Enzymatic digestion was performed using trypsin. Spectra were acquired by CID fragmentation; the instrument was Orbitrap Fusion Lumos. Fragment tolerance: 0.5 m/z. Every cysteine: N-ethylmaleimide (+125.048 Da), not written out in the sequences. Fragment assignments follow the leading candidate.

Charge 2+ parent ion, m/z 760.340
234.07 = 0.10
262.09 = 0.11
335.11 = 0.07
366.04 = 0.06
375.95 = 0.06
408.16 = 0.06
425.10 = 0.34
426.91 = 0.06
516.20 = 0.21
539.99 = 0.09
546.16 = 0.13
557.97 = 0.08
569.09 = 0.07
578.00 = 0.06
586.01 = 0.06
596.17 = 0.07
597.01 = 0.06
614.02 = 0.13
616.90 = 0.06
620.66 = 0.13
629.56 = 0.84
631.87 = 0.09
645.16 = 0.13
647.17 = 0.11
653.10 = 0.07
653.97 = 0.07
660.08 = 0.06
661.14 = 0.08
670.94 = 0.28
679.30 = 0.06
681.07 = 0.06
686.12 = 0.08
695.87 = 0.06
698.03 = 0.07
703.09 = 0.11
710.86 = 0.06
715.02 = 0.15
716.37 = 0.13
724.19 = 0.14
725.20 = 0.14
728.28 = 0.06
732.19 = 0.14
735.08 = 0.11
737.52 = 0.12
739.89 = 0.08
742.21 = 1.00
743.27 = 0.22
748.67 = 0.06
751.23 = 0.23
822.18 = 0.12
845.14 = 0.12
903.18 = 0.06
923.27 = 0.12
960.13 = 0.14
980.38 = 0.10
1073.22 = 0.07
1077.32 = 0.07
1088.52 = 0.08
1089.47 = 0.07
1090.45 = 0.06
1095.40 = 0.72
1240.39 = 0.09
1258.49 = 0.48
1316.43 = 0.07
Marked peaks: y3 335.11, y7 735.08, y8 822.18, y9 923.27, y10 980.38, y11 1095.40, y12 1258.49, y12^2 629.56, y13^2 703.09, b2 262.09, b3 425.10, b4 539.99, b6 698.03, b12 1316.43, y6-NH3 661.14, y11-H2O 1077.32, y12-H2O 1240.39, b3-NH3 408.16, b6-NH3 681.07, a2 234.07, a5 569.09, p-H2O^2 751.23
Best match: NFYN[Deamidated]GTSGTELMGK
Confidence in the match: high
PTMs: deamidation on N4; Chemical formula: C65H98N16O24S; Share of listed intensity explained: 45%; Bonds covered: 9 of 13; Residues whose order the peaks leave open: G8-L11, G13-K14